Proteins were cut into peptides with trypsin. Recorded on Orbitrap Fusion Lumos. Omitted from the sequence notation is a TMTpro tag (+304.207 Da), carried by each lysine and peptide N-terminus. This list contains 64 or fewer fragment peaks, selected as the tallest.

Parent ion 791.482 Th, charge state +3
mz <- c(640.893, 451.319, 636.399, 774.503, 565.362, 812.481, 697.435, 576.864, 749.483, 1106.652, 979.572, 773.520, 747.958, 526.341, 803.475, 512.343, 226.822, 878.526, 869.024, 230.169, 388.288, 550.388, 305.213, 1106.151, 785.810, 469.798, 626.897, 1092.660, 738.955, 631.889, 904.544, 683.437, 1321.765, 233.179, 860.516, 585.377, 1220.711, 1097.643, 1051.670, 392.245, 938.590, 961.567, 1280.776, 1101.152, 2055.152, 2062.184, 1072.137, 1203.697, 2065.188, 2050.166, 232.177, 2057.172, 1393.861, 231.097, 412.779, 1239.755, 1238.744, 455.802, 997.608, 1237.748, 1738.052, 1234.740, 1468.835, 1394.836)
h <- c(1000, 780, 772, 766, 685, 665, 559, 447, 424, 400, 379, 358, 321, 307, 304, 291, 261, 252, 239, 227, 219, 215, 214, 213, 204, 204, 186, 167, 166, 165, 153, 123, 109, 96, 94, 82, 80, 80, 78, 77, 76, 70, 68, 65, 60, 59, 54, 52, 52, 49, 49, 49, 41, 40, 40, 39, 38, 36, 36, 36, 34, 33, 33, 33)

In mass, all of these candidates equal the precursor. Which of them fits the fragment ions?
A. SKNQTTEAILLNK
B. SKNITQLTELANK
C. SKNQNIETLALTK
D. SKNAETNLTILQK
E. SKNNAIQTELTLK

Chosen: B (SKNITQLTELANK).

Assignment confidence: near certain
Peaks accounted for:
- internal TE, 231.097
- intact tag, 305.213
- b1, 392.245
- b2^2+, 412.779
- y1, 451.319
- b3^2+, 469.798
- b4^2+, 526.341
- y2, 565.362
- b5^2+, 576.864
- b6-H2O^2+, 631.889
- y3, 636.399
- b6^2+, 640.893
- b7^2+, 697.435
- b8-H2O^2+, 738.955
- b8^2+, 747.958
- y4, 749.483
- p-NH3^3+, 785.810
- b9-H2O^2+, 803.475
- b9^2+, 812.481
- y5-H2O, 860.516
- b10^2+, 869.024
- y5, 878.526
- b11^2+, 904.544
- b3, 938.590
- b12^2+, 961.567
- y6, 979.572
- b4, 1051.670
- y7, 1092.660
- y8-NH3, 1203.697
- y8, 1220.711
- b6, 1280.776
- y9, 1321.765
- b7, 1393.861